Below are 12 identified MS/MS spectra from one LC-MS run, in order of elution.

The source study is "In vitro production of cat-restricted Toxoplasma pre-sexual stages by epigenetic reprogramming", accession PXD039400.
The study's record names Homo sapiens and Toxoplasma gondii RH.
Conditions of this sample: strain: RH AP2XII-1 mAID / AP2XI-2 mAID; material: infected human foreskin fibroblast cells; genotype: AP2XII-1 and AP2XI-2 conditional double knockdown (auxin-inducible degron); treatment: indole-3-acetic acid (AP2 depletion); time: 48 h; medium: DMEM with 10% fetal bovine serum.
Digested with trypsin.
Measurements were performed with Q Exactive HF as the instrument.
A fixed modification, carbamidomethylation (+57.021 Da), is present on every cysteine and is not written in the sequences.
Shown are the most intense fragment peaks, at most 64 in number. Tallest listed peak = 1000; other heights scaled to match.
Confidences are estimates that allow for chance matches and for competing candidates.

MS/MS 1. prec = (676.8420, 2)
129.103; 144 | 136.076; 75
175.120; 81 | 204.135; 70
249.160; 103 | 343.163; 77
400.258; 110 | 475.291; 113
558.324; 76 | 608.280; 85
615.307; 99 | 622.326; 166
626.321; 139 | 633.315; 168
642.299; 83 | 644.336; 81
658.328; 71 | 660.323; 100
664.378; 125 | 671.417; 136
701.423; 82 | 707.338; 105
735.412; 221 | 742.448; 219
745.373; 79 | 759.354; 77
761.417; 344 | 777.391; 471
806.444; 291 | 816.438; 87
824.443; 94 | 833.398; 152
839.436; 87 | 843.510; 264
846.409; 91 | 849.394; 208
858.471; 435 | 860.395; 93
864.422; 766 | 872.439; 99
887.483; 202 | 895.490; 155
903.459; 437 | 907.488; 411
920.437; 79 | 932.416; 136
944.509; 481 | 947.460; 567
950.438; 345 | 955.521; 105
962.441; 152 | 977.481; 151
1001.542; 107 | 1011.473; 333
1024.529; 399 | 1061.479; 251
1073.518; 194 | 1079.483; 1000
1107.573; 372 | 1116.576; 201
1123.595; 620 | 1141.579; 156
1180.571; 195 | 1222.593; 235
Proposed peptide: ATDGTTALM(+15.99)TAVGK
Estimated confidence: high
PTMs: oxidation on M9 | Explained intensity: 15%
Peaks accounted for:
mz,ion
129.10,y1-H2O
204.14,y2
475.29,y5
558.32,y6-CH4SO
622.33,y6
735.41,y7
742.45,y8-CH4SO
806.44,y8
860.40,b9-H2O
907.49,y9
1180.57,y12
Further peaks fit a co-eluting peptide: CSYGADSTLGPVK/2 at m/z 677.82, with y4 400.26, y7 701.42, y9 887.48, y10 944.51, y11 1107.57

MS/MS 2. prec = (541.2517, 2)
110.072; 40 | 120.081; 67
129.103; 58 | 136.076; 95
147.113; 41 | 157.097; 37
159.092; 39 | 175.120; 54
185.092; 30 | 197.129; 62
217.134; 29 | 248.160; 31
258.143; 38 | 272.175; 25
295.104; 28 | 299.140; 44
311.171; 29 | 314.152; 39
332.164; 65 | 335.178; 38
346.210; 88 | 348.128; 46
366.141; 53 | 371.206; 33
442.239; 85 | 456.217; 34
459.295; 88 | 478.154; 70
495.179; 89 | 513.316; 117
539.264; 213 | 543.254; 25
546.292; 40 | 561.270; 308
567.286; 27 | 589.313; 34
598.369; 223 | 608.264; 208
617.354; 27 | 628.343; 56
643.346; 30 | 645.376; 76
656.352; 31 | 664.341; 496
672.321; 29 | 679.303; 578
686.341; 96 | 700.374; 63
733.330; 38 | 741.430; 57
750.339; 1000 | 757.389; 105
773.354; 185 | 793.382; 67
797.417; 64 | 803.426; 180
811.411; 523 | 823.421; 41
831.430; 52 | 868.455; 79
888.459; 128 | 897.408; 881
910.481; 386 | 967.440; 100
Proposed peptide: SPFAAICCR
Estimated confidence: very high
PTMs: only the fixed ones | Explained intensity: 39%
Peaks accounted for:
mz,ion
120.08,immonium F
157.10,a2
175.12,y1
185.09,b2
314.15,b3-H2O
332.16,b3
478.15,y3-NH3
495.18,y3
608.26,y4
679.30,y5
750.34,y6
897.41,y7

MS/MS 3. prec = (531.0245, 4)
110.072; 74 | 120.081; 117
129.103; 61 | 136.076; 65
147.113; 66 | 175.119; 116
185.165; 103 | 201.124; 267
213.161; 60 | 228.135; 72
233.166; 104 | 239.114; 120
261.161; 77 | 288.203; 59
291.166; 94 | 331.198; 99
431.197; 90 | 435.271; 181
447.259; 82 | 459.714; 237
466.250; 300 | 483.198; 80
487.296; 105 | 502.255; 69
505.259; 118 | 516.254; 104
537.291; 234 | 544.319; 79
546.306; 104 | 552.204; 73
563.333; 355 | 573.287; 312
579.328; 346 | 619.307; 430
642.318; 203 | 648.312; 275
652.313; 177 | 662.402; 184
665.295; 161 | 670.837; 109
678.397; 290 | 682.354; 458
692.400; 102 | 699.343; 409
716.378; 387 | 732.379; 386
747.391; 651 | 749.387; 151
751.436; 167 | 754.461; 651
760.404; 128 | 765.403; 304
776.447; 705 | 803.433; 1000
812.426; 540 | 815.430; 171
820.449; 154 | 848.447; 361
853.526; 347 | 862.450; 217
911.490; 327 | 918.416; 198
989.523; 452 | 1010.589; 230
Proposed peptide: AHSAHTGAQGLNAENVQLFR
Estimated confidence: high
PTMs: none | Explained intensity: 19%
Peaks accounted for:
mz,ion
110.07,immonium H
120.08,immonium F
175.12,y1
431.20,b9++
435.27,y3
459.71,b10++
516.25,b11++
546.31,y4-NH3
563.33,y4
573.29,b12++
662.40,y5
776.45,y6
918.42,b10

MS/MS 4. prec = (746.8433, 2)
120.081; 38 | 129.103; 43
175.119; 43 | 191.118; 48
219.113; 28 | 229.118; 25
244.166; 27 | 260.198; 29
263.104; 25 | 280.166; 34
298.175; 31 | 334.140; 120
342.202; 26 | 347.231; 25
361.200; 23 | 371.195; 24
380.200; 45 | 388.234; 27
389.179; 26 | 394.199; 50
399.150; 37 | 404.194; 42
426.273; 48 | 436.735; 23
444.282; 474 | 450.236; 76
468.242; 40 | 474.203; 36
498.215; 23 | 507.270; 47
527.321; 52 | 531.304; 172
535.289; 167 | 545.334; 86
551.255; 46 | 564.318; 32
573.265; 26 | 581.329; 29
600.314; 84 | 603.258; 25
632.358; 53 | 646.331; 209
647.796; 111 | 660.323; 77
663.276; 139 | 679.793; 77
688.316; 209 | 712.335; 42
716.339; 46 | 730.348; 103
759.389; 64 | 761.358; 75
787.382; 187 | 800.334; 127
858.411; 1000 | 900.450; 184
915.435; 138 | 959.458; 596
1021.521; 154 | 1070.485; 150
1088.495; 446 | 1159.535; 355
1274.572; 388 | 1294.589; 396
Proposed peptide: AFDAETPDDAVWR
Estimated confidence: very high
PTMs: none | Explained intensity: 49%
Peaks accounted for:
mz,ion
120.08,immonium F
175.12,y1
191.12,a2
219.11,b2
263.10,internal FD
334.14,b3
361.20,y2
399.15,internal PDDA
531.30,y4
646.33,y5
761.36,y6
858.41,y7
959.46,y8
1070.49,y9-H2O
1088.50,y9
1159.54,y10
1274.57,y11

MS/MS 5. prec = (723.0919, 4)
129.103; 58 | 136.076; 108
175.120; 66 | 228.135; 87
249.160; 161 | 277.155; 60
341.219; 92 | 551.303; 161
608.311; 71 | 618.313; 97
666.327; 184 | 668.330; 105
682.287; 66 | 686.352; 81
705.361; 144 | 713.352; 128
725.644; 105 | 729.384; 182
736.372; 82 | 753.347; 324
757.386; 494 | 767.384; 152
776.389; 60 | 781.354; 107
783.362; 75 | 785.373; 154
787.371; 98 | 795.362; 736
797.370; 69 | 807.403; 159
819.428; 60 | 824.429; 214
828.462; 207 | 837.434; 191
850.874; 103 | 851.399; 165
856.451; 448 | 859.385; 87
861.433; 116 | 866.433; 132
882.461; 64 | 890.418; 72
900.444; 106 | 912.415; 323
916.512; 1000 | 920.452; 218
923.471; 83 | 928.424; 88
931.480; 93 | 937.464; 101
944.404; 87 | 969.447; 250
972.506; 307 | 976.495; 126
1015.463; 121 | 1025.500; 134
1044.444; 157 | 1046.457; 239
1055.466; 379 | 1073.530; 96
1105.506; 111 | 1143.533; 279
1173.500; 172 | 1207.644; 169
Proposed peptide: YIINLVGDM(+15.99)HQPLHMGSADDDYGRR
Estimated confidence: high
PTMs: oxidation on M9 | Explained intensity: 18%
Peaks accounted for:
mz,ion
136.08,immonium Y
175.12,y1
249.16,a2
277.16,b2
551.30,y4
666.33,y5
781.35,y6
795.36,y14++
824.43,b14++
850.87,y15-NH3++
859.39,y15++

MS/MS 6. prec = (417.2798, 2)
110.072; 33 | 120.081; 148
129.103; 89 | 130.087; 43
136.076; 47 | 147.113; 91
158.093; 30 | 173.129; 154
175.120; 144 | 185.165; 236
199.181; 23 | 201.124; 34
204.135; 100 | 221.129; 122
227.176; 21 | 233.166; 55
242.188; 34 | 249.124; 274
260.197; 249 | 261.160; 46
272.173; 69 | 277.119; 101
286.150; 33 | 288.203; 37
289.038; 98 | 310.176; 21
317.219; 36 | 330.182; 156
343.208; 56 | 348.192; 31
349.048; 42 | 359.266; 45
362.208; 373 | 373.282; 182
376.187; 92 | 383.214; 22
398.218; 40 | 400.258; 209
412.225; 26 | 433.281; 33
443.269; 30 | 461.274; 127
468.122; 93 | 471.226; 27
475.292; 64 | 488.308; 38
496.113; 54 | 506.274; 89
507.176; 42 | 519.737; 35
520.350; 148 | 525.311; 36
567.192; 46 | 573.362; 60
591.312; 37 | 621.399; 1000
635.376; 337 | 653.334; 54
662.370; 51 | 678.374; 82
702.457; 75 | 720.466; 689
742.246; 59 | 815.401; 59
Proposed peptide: IVTFLLK
Estimated confidence: very high
PTMs: none | Explained intensity: 65%
Peaks accounted for:
mz,ion
120.08,immonium F
129.10,y1-H2O
130.09,y1-NH3
147.11,y1
173.13,internal VT-CO
185.17,a2
199.18,internal LL-CO
201.12,internal VT
221.13,internal TF-CO
227.18,internal LL
233.17,internal FL-CO
242.19,y2-H2O
249.12,internal TF
260.20,y2
261.16,internal FL
330.18,internal VTF-H2O
348.19,internal VTF
362.21,internal TFL
373.28,y3
433.28,a4
443.27,b4-H2O
461.27,b4
475.29,internal TFLL
520.35,y4
621.40,y5
702.46,y6-H2O
720.47,y6

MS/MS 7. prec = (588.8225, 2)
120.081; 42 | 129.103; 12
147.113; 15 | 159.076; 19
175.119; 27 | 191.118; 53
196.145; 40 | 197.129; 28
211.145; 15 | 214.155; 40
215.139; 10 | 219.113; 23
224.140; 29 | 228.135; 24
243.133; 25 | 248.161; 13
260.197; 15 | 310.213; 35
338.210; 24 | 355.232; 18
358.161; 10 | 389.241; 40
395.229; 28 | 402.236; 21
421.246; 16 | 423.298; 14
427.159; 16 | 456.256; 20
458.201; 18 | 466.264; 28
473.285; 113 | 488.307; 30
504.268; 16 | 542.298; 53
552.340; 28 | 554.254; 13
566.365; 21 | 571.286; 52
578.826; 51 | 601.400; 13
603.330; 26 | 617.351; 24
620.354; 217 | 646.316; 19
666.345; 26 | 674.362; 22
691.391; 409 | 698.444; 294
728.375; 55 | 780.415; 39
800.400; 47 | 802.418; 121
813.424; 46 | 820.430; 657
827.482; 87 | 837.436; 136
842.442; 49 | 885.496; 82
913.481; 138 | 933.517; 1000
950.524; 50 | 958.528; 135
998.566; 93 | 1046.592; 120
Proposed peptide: AFMEPLVLEK
Estimated confidence: high
PTMs: none | Explained intensity: 15%
Peaks accounted for:
mz,ion
120.08,immonium F
129.10,y1-H2O
147.11,y1
191.12,a2
219.11,b2
389.24,y3
488.31,y4
601.40,y5
698.44,y6
827.48,y7
958.53,y8

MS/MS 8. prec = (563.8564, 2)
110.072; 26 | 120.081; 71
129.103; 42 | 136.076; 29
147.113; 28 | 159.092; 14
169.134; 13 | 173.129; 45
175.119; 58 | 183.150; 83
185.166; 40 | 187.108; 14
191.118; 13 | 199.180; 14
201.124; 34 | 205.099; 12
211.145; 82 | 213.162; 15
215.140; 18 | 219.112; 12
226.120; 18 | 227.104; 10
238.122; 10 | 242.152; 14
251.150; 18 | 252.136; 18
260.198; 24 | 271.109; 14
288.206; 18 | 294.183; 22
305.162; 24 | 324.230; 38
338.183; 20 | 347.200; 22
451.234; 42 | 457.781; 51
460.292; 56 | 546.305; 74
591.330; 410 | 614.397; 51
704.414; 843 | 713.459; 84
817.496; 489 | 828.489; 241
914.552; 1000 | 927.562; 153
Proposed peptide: VLPLIMLTAR
Estimated confidence: very high
PTMs: none | Explained intensity: 72%
Peaks accounted for:
mz,ion
175.12,y1
183.15,internal LP-CO
185.17,a2
211.15,internal LP
213.16,b2
215.14,internal LT
324.23,internal LPL
347.20,y3
457.78,y8++
460.29,y4
591.33,y5
704.41,y6
817.50,y7
914.55,y8

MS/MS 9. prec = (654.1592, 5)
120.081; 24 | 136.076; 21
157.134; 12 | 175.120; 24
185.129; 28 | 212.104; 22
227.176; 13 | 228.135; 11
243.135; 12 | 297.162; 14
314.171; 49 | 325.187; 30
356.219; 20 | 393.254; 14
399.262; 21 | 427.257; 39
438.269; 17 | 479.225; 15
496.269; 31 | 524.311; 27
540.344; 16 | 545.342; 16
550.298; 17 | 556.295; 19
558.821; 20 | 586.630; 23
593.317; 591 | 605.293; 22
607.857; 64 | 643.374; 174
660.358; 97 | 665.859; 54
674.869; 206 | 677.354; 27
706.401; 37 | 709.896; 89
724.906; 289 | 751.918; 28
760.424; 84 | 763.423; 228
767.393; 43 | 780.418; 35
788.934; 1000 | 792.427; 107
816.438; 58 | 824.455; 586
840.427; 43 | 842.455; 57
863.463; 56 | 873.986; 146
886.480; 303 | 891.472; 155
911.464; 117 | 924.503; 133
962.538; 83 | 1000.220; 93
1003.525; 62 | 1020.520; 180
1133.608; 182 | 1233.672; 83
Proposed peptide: ATPNLIAIRPADGTEVAGAYAVWLRDELKR
Estimated confidence: high
PTMs: none | Explained intensity: 47%
Peaks accounted for:
mz,ion
136.08,immonium Y
175.12,y1
212.10,internal PN
227.18,internal LI
228.14,internal NL
243.14,internal EL
325.19,internal PNL
438.27,internal PNLI
545.34,y4
607.86,y9++
643.37,y10++
724.91,y11++
751.92,y12-NH3++
760.42,y12++
780.42,y13-NH3++
788.93,y13++
824.46,y14++
873.99,y15++
886.48,y24+++
Further peaks fit a co-eluting peptide: LAELLVSVLEQGLPPSHR/3 at m/z 653.38, with b2 185.13, b3 314.17, b4 427.26, b5 540.34, y5 593.32, y6 706.40, y7 763.42, y9 1020.52, y10 1133.61

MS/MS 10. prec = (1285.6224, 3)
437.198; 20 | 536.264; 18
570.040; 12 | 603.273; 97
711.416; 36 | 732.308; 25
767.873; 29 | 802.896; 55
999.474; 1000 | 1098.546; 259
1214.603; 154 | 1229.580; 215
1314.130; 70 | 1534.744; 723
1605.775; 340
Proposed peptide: LVLDRNPENYFQDVEQAAFAPAHMVPGIEPSEDR
Estimated confidence: high
PTMs: none | Explained intensity: 97%
Peaks accounted for:
mz,ion
437.20,internal PAHM
536.26,internal PAHMV
603.27,y5
711.42,b6
732.31,y6
767.87,y14++
802.90,b13++
999.47,y9
1098.55,y10
1214.60,b10
1229.58,y11
1534.74,y14
1605.78,y15

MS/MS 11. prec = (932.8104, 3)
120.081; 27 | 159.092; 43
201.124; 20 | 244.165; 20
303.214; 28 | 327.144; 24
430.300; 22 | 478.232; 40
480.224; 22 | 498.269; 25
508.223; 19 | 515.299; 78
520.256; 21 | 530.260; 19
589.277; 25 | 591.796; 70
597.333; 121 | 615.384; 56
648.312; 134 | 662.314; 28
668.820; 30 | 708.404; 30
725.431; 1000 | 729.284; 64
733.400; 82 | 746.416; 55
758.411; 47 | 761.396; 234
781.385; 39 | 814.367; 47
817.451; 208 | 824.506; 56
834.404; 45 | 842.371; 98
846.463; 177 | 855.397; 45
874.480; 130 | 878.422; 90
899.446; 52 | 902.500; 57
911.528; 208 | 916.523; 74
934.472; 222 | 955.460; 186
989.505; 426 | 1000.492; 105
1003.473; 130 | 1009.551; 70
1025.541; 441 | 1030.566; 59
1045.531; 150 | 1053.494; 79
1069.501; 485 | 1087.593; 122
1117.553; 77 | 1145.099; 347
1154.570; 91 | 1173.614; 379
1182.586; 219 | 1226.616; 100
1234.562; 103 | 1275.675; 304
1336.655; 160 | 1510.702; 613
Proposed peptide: ASWYGTDRPSLFELFDSVPLPDRK
Estimated confidence: high
PTMs: none | Explained intensity: 37%
Peaks accounted for:
mz,ion
120.08,immonium F
159.09,immonium W
303.21,y2
327.14,b3-H2O
480.22,a4
498.27,y4-NH3
508.22,b4
515.30,y4
708.40,y6-NH3
725.43,y6
824.51,y7
911.53,y8
1009.55,y9-NH3
1145.10,y20++
1173.61,y10
1226.62,y21++
1234.56,b11
1510.70,b13
Further peaks fit a co-eluting peptide: RSEFQLIDLSDDGFCTLLLENGETKDDLM(+15.99)LPK/4 at m/z 932.96, with y2 244.17, b5 648.31, b6 761.40, b7 874.48, b8 989.51

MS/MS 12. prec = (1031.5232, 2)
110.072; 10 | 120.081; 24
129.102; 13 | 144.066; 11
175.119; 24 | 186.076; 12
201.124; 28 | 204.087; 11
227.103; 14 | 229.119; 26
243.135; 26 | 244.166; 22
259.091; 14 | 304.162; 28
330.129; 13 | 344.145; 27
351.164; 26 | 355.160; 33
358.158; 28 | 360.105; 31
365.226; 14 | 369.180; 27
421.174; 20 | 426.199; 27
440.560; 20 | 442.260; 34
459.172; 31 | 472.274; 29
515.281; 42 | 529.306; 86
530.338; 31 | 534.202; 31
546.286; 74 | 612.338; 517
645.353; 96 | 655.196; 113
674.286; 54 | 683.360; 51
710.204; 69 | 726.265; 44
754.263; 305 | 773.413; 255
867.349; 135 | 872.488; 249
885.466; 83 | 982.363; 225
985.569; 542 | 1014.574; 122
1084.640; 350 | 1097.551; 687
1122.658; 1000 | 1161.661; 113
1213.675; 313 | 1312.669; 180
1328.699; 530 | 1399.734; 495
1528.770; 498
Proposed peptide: LSFGEEADEVLVQVLEER
Estimated confidence: very high
PTMs: none | Explained intensity: 46%
Peaks accounted for:
mz,ion
120.08,immonium F
175.12,y1
201.12,b2
229.12,internal EV
243.14,internal LE
259.09,internal EE
304.16,y2
330.13,internal EEA
344.15,internal DEV
421.17,internal SFGE
546.29,y4
645.35,y5
773.41,y6
872.49,y7
985.57,y8
1084.64,y9
1213.68,y10
1328.70,y11
1399.73,y12
1528.77,y13